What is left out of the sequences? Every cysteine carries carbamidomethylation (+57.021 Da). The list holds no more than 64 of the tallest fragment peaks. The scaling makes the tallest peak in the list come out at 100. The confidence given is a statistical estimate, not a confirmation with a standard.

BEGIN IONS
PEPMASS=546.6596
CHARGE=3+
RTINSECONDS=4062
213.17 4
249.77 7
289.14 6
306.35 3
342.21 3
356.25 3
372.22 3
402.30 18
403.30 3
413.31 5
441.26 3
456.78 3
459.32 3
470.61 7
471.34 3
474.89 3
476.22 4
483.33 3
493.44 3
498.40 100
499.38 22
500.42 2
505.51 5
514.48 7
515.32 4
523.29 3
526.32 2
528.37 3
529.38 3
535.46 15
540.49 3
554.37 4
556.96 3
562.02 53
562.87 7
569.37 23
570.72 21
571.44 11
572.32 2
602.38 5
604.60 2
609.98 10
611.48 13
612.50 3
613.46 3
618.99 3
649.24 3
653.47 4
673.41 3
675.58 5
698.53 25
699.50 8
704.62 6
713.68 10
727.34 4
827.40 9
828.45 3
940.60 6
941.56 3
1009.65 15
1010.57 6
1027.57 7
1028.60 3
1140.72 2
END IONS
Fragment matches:
  498.40 y4
  249.77 y4^2
  611.48 y5
  698.53 y6
  535.46 y11^2
  713.68 y15^2
  213.17 b2
  342.21 b3
  413.31 b4
  569.37 b6
  827.40 b10
  940.60 b11
  1027.57 b12
  1140.72 b13
  570.72 b13^2
  1009.65 b12-H2O
  562.02 b13-H2O^2
  499.38 y4 M+1
  612.50 y5 M+1
  699.50 y6 M+1
  828.45 b10 M+1
  941.56 b11 M+1
  1010.57 b12-H2O M+1
  1028.60 b12 M+1
Candidate sequences: {"VLEAGVGSGGLSIPLLR": "99%"}
Mods: none | Elemental formula: C73H128N20O22 | Theoretical neutral mass: 1636.9512 Da | Precursor error: +3.5 ppm | Share of listed intensity explained: 67% | Cleavages seen: 8 of 16 | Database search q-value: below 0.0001 | Organism: Cutibacterium granulosum

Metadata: In terms of species, the sample is from Cutibacterium granulosum DSM 20700. The proteins underwent trypsin digestion. Mass spectrometer: Orbitrap Fusion Lumos. Fragmentation method: CID. Expect fragment mass errors of up to 0.5 m/z.